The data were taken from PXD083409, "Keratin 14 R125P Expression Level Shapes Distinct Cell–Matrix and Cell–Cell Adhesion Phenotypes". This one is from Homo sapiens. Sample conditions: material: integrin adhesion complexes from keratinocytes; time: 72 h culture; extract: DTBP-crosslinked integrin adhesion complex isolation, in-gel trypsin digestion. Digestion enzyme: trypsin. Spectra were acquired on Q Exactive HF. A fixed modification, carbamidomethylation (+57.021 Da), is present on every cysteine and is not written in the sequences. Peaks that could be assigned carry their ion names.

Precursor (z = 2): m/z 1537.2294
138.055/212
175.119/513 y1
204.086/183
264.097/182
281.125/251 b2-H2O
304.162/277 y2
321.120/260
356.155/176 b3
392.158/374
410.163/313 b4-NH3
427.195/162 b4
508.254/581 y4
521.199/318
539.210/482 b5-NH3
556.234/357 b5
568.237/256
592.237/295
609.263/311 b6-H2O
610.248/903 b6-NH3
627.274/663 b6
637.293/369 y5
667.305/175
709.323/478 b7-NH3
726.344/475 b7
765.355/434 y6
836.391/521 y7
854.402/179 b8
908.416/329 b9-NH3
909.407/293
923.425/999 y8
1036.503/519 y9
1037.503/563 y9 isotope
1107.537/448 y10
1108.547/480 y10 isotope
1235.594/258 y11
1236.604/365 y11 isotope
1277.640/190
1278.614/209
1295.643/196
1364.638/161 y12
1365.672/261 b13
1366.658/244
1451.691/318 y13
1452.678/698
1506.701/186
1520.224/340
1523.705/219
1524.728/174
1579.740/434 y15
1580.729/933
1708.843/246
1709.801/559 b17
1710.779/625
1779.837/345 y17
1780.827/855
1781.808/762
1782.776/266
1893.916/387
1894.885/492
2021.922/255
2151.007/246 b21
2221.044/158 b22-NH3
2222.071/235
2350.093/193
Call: (ac)-QQGAEAVQAQQLAEGASEQALSAQEGFER (prob. 0.90)
Formula: C127H201N39O50
Calculated mass: 3072.4384 Da
Precursor mass error: +1.9 ppm
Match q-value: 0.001
Organism: Homo sapiens
Precursor neutral mass: 3072.444 Da
Order not shown by the fragments: Q1-G3, A9-L12, G15-A16, G26-F27